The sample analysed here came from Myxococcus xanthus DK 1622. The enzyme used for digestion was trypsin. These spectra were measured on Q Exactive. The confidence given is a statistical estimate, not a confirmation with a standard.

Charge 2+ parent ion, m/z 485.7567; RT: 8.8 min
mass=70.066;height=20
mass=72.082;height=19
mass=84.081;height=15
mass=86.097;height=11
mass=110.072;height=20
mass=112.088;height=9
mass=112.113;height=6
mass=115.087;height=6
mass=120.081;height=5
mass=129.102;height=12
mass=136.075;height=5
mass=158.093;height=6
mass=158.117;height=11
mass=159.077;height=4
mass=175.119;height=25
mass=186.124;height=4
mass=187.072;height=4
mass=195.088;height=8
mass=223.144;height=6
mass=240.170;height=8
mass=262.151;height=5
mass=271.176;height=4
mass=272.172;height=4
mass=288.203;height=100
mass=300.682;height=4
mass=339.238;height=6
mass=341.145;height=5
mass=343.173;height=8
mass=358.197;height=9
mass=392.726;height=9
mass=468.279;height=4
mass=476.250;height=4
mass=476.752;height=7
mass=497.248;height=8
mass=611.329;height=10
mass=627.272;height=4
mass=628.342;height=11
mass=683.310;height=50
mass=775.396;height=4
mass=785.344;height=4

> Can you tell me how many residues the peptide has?
It has 8 residues.

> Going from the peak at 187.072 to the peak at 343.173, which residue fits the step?
The match is arginine (R): gap 156.101, residue mass 156.101.

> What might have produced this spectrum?
ADRPQDLR
P(correct): 95%

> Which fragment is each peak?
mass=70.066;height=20 immonium P
mass=72.082;height=19 ?
mass=84.081;height=15 ?
mass=86.097;height=11 immonium L/I
mass=110.072;height=20 ?
mass=112.088;height=9 immonium R-NH3
mass=112.113;height=6 ?
mass=115.087;height=6 ?
mass=120.081;height=5 ?
mass=129.102;height=12 ?
mass=136.075;height=5 ?
mass=158.093;height=6 y1-NH3
mass=158.117;height=11 ?
mass=159.077;height=4 a2
mass=175.119;height=25 y1
mass=186.124;height=4 ?
mass=187.072;height=4 b2
mass=195.088;height=8 ?
mass=223.144;height=6 ?
mass=240.170;height=8 ?
mass=262.151;height=5 ?
mass=271.176;height=4 y2-NH3
mass=272.172;height=4 ?
mass=288.203;height=100 y2
mass=300.682;height=4 ?
mass=339.238;height=6 ?
mass=341.145;height=5 internal-PQD
mass=343.173;height=8 b3
mass=358.197;height=9 ?
mass=392.726;height=9 y6 2+
mass=468.279;height=4 ?
mass=476.250;height=4 ?
mass=476.752;height=7 p-H2O 2+
mass=497.248;height=8 internal-DRPQ
mass=611.329;height=10 ?
mass=627.272;height=4 ?
mass=628.342;height=11 y5
mass=683.310;height=50 b6
mass=775.396;height=4 ?
mass=785.344;height=4 ?

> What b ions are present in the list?
b2, b3 and b6.

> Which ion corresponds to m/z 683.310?
That peak, m/z 683.310, is b6: the first 6 residues (ADRPQD), charge 1+.

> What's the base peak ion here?
Peak m/z 288.203 -> y2: the last 2 residues (LR), charge 1+.

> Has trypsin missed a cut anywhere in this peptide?
No site was missed.